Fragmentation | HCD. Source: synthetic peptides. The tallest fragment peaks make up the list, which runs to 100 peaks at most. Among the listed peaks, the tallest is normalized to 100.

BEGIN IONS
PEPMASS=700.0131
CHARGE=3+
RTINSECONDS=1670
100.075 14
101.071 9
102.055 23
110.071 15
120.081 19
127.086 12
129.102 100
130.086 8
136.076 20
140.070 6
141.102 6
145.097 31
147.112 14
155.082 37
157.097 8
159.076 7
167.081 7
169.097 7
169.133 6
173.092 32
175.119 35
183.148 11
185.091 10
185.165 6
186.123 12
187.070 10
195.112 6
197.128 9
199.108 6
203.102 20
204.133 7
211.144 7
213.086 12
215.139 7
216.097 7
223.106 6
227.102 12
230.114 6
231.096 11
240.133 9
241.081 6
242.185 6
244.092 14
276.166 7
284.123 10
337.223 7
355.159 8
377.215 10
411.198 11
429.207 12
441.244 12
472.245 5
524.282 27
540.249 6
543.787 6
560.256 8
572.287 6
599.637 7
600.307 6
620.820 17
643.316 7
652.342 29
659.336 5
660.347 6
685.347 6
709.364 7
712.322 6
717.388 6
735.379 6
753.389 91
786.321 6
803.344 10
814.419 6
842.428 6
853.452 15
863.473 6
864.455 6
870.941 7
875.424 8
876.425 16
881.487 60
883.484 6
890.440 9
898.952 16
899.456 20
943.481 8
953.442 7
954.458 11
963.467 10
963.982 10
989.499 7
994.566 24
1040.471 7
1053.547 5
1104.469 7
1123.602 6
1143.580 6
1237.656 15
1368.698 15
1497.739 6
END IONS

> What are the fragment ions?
[(175.119, "y1 +R"), (276.166, "y2 +T"), (377.215, "y3 +T"), (524.282, "y4 +F"), (652.342, "y5 +Q"), (753.389, "y6 +T"), (881.487, "y7 +K"), (441.244, "y7^2+"), (994.566, "y8 +I"), (1123.602, "y9 +E"), (1237.656, "y10 +N"), (1368.698, "y11 +M"), (1497.739, "y12 +E"), (898.952, "y16^2+"), (599.637, "y16^3+"), (963.467, "y17^2+ +E"), (173.092, "b2 +AT"), (1104.469, "b11"), (735.379, "y6-H2O"), (863.473, "y7-H2O"), (864.455, "y7-NH3"), (890.440, "y16-NH3^2+"), (954.458, "y17-H2O^2+"), (155.082, "b2-H2O"), (284.123, "b3-H2O"), (712.322, "b8-H2O"), (145.097, "a2"), (159.076, "EG-CO internal"), (185.091, "TT-H2O internal"), (186.123, "GK internal"), (187.070, "EG internal"), (203.102, "TT internal"), (213.086, "TE-H2O internal"), (216.097, "NE-CO internal"), (230.114, "TQ internal"), (231.096, "TE internal"), (242.185, "IK internal"), (244.092, "NE internal"), (101.071, "imm Q"), (102.055, "imm E"), (120.081, "imm F"), (899.456, "y16^2+ isotope")]

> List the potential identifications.
ATEGGGKEMNEIKTQFTTR
Assignment confidence: 0.99